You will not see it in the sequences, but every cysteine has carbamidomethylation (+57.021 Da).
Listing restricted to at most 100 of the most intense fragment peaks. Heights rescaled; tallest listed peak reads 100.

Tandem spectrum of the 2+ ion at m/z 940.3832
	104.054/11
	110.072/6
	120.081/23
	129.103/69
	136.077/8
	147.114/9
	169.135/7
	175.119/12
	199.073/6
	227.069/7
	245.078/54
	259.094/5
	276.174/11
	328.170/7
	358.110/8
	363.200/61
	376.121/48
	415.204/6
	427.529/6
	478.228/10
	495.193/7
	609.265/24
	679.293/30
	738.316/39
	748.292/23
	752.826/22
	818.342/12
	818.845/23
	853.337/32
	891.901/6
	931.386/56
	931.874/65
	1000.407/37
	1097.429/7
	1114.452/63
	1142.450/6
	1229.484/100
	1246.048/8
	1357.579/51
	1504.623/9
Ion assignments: {"1229.484": "y10", "931.874": "p-NH3^2+", "1114.452": "y9", "363.200": "y3", "931.386": "p-H2O^2+", "245.078": "b2", "1357.579": "y11", "376.121": "b3", "738.316": "y6", "1000.407": "y8", "853.337": "y7", "679.293": "y11^2+", "609.265": "y5", "818.845": "y13^2+ 13C", "748.292": "b6-H2O", "120.081": "imm(F)", "752.826": "y12^2+", "818.342": "y13^2+", "175.119": "y1", "276.174": "int(FK)", "104.054": "imm(M)", "478.228": "y4", "1504.623": "y12", "358.110": "b3-H2O", "1097.429": "y9-NH3", "227.069": "b2-H2O", "1142.450": "b9"}
Likeliest peptide: EDMFKDNFDEMDTSR (very high, 99%)
PTMs: none
Formula: C77H114N20O31S2
Precursor error: +6.3 ppm
Explained intensity: 85%
Precursor neutral mass: 1878.752 Da

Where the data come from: Sample origin: Homo sapiens. The sample: strain: HMEC; material: cell line. Enzyme: trypsin. Dissociation method: HCD.